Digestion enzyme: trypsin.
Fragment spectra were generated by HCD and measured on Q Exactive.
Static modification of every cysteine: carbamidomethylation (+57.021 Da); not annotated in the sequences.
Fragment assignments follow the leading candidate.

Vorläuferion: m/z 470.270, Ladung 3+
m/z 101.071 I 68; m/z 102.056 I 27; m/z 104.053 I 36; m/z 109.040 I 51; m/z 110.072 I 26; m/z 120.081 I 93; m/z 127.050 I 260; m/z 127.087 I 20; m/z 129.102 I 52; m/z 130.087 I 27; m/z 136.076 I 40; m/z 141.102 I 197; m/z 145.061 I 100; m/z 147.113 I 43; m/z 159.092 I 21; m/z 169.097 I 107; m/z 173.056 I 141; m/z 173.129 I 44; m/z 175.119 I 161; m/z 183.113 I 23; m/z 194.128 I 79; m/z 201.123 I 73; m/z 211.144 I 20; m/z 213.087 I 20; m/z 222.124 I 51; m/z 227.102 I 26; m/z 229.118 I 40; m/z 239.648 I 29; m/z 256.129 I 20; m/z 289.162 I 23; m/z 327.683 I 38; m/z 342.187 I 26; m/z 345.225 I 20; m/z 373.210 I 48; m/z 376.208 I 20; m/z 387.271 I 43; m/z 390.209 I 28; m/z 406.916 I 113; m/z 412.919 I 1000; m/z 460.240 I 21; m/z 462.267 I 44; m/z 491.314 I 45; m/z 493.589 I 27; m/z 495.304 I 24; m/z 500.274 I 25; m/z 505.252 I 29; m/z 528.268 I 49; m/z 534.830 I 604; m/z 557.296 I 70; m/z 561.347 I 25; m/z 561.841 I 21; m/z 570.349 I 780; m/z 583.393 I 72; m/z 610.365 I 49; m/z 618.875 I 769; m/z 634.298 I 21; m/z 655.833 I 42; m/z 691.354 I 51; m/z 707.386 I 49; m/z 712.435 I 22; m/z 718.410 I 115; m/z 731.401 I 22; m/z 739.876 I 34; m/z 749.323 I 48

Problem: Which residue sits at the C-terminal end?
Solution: That is arginine (R).

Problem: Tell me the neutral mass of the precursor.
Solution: Applying (m/z − 1.00728) × 3 yields 1407.788 Da.

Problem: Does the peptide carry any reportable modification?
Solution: No, none.

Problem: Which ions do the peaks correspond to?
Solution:
| m/z | ion |
|---|---|
| 102.056 | imm E |
| 141.102 | int(PA-CO) |
| 145.061 | a2 |
| 169.097 | int(PA) |
| 173.056 | b2 |
| 173.129 | int(SL-CO) |
| 175.119 | y1 |
| 183.113 | int(SL-H2O) |
| 201.123 | int(SL) |
| 213.087 | int(DP) |
| 227.102 | int(EP) |
| 256.129 | int(PAS) |
| 387.271 | y3 |
| 412.919 | y11+++ |
| 491.314 | y8++ |
| 534.830 | y9++ |
| 561.347 | y10-H2O++ |
| 561.841 | y10-NH3++ |
| 570.349 | y10++ |
| 583.393 | y5 |
| 610.365 | y11-NH3++ |
| 618.875 | y11++ |
| 712.435 | y6 |

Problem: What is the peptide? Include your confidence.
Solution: GDPASLREPVLVR (confidence 0.99)